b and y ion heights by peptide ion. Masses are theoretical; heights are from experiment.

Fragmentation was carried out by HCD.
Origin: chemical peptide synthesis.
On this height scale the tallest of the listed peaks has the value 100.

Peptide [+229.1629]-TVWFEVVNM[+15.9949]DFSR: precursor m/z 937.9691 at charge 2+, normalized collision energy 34
175.1190 26% = y1 | 262.1510 8% = y2 | 331.2179 82% = b1 |
409.2194 99% = y3 | 430.2863 100% = b2 | 524.2463 13% = y4 |
616.3656 50% = b3 | 763.4340 30% = b4 | 785.3246 7% = y6 |
892.4766 59% = b5 | 983.4615 10% = y8 | 991.5450 35% = b6 |
1090.6134 29% = b7 | 1112.5040 7% = y9 | 1204.6564 6% = b8 |
1259.5725 8% = y10 | 1445.6519 8% = y11 | 1466.7188 3% = b10

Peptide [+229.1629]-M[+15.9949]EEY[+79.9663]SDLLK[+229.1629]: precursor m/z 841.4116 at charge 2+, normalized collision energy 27
376.2757 84% = y1 | 377.2056 26% = b1 | 489.3598 20% = y2 |
506.2482 18% = b2 | 602.4438 100% = y3 | 635.2908 12% = b3 |
804.5028 9% = y5 | 878.3204 9% = b4 | 1047.5325 10% = y6 |
1080.3794 46% = b6 | 1176.5751 10% = y7 | 1193.4635 9% = b7 |
1305.6177 7% = y8 | 1306.5476 26% = b8

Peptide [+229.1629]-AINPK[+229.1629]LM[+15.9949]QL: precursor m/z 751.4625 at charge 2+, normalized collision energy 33
260.1605 6% = y2 | 301.2073 100% = b1 | 407.1959 6% = y3 |
414.2914 85% = b2 | 487.7990 3% = y6²⁺ | 491.8261 56% = b5²⁺ |
528.3343 99% = b3 | 548.3682 67% = b6²⁺ | 621.8859 36% = b7²⁺ |
625.3871 5% = b4 | 685.9152 32% = b8²⁺ | 974.5906 26% = y6 |
982.6450 6% = b5 | 1088.6335 15% = y7 | 1095.7290 7% = b6 |
1201.7177 8% = y8

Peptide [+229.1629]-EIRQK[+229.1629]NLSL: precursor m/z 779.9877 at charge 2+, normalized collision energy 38
132.1019 1% = y1 | 219.1339 3% = y2 | 359.2128 26% = b1 |
472.2969 9% = b2 | 544.3429 19% = y7²⁺ | 557.3608 18% = b5²⁺ |
600.8849 100% = y8²⁺ | 614.3823 55% = b6²⁺ | 628.3979 15% = b3 |
670.9244 36% = b7²⁺ | 714.4404 42% = b8²⁺ | 756.4565 9% = b4 |
803.5188 9% = y5 | 931.5774 13% = y6 | 1087.6785 5% = y7 |
1200.7626 10% = y8 | 1227.7573 2% = b6

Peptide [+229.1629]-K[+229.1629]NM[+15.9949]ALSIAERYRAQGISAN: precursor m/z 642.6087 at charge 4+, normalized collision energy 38
133.0608 100% = y1 | 204.0979 23% = y2 | 291.1299 12% = y3 |
294.2177 31% = b1²⁺ | 351.2392 27% = b2²⁺ | 424.7569 8% = b3²⁺ |
460.2754 12% = b4²⁺ | 516.8174 8% = b5²⁺ | 530.3130 8% = b10³⁺ |
560.3334 15% = b6²⁺ | 568.3020 27% = y10²⁺ | 587.4281 8% = b1 |
616.8755 8% = b7²⁺ | 652.3940 8% = b8²⁺ | 660.3802 8% = b13³⁺ |
716.9153 4% = b9²⁺ | 759.7682 4% = b16³⁺ | 816.4323 8% = y8 |
824.9419 8% = y15²⁺ | 860.4604 12% = y16²⁺

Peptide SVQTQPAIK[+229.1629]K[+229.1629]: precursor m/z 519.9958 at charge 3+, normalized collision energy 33
187.1077 7% = b2 | 315.1663 9% = b3 | 367.2704 3% = y2²⁺ |
376.2757 7% = y1 | 416.2140 18% = b4 | 423.8125 5% = y3²⁺ |
459.3311 3% = y4²⁺ | 507.8574 100% = y5²⁺ | 571.8867 7% = y6²⁺ |
622.4105 23% = y7²⁺ | 686.4398 11% = y8²⁺ | 1014.7076 2% = y5

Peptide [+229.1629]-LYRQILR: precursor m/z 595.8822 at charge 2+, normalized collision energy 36
175.1190 100% = y1 | 288.2030 4% = y2 | 343.2543 12% = b1 |
395.7423 5% = b4²⁺ | 401.2871 4% = y3 | 424.7587 3% = y6²⁺ |
452.2843 8% = b5²⁺ | 506.3176 6% = b2 | 508.8264 10% = b6²⁺ |
529.3456 6% = y4 | 662.4187 8% = b3 | 790.4773 4% = b4 |
903.5613 8% = b5 | 1016.6454 45% = b6

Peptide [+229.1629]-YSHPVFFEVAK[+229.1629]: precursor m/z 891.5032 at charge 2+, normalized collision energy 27
376.2757 27% = y1 | 393.2336 29% = b1 | 447.3128 26% = y2 |
480.2656 36% = b2 | 546.3813 21% = y3 | 583.3445 3% = y8²⁺ |
617.3245 100% = b3 | 618.8162 3% = b8²⁺ | 651.8740 6% = y9²⁺ |
668.3504 2% = b9²⁺ | 675.4238 12% = y4 | 695.3900 6% = y10²⁺ |
714.3773 3% = b4 | 813.4457 22% = b5 | 822.4922 14% = y5 |
960.5141 8% = b6 | 969.5607 15% = y6 | 1068.6292 5% = y7 |
1107.5825 5% = b7 | 1165.6819 53% = y8 | 1236.6251 6% = b8 |
1302.7407 4% = y9 | 1335.6935 4% = b9 | 1389.7728 5% = y10 |
1406.7306 3% = b10

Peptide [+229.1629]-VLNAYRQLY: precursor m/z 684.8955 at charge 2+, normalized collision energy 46
182.0812 15% = y1 | 329.2386 61% = b1 | 442.3227 38% = b2 |
473.7872 6% = b6²⁺ | 556.3656 100% = b3 | 579.3250 6% = y4 |
627.4027 66% = b4 | 742.3882 6% = y5 | 790.4661 19% = b5 |
813.4254 6% = y6 | 927.4683 6% = y7 | 946.5671 4% = b6 |
1040.5524 7% = y8

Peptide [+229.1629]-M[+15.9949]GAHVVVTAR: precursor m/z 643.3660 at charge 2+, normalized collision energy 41
175.1190 100% = y1 | 246.1561 19% = y2 | 347.2037 14% = y3 |
371.1994 21% = b5²⁺ | 377.2056 6% = b1 | 420.7336 7% = b6²⁺ |
446.2722 13% = y4 | 505.2642 9% = b3 | 545.3406 24% = y5 |
642.3231 12% = b4 | 644.4090 96% = y6 | 781.4679 20% = y7 |
840.4599 5% = b6 | 852.5050 19% = y8 | 909.5265 74% = y9

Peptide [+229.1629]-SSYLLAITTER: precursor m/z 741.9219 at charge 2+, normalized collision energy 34
175.1190 100% = y1 | 317.2022 50% = b1 | 404.2343 25% = b2 |
567.2976 25% = b3 | 680.3817 75% = b4 | 690.3781 25% = y6 |
793.4657 75% = b5 | 803.4622 25% = y7 | 864.5028 100% = b6 |
977.5869 50% = b7 | 1166.6416 25% = y10

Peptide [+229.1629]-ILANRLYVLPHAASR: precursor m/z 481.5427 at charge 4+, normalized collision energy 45
175.1190 83% = y1 | 262.1510 9% = y2 | 271.1457 20% = y5²⁺ |
319.6721 4% = y6²⁺ | 333.1881 25% = y3 | 343.2543 25% = b1 |
399.2634 60% = b5²⁺ | 404.2252 89% = y4 | 455.8054 31% = b6²⁺ |
456.3383 21% = b2 | 527.3754 12% = b3 | 537.3371 100% = b7²⁺ |
541.2841 34% = y5 | 586.8713 60% = b8²⁺ | 638.3369 24% = y6 |
641.4184 4% = b4 | 643.4133 19% = b9²⁺ | 751.4210 3% = y7 |
910.6036 3% = b6 | 1073.6669 5% = b7 | 1172.7354 2% = b8